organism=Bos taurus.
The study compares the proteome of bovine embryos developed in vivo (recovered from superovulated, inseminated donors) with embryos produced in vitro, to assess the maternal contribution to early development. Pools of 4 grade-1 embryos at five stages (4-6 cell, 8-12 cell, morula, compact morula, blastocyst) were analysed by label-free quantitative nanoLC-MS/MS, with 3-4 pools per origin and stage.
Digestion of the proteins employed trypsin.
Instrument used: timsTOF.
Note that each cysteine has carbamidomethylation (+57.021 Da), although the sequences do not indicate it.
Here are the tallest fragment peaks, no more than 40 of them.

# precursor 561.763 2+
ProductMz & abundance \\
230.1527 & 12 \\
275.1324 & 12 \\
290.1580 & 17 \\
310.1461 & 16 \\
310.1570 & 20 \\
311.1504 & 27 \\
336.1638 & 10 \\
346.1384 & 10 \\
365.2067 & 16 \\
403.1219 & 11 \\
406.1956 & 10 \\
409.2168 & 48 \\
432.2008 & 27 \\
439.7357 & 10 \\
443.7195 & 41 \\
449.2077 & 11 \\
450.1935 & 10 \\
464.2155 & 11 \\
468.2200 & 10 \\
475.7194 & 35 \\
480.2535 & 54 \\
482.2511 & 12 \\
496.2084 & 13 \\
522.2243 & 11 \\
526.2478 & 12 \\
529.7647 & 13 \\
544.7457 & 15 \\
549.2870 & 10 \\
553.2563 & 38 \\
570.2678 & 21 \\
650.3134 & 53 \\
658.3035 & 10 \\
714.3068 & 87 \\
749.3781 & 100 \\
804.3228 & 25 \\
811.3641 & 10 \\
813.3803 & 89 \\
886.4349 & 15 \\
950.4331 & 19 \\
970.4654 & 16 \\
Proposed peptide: ATHVAFDSM(ox)K (99%)
Cleavages seen: 6 of 9; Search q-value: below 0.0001; Organism: Bos taurus; Order not fixed by the main ion series: D7-K10
Marked peaks: 310.1461 b3, 406.1956 b8-H2O++, 409.2168 b4, 443.7195 y8-CH4SO++, 475.7194 y8++, 480.2535 b5, 496.2084 y4, 526.2478 y9++, 529.7647 p-CH4SO++, 553.2563 p-NH3++, 650.3134 y6-CH4SO, 714.3068 y6, 749.3781 y7-CH4SO, 811.3641 b8-H2O, 813.3803 y7, 886.4349 y8-CH4SO, 950.4331 y8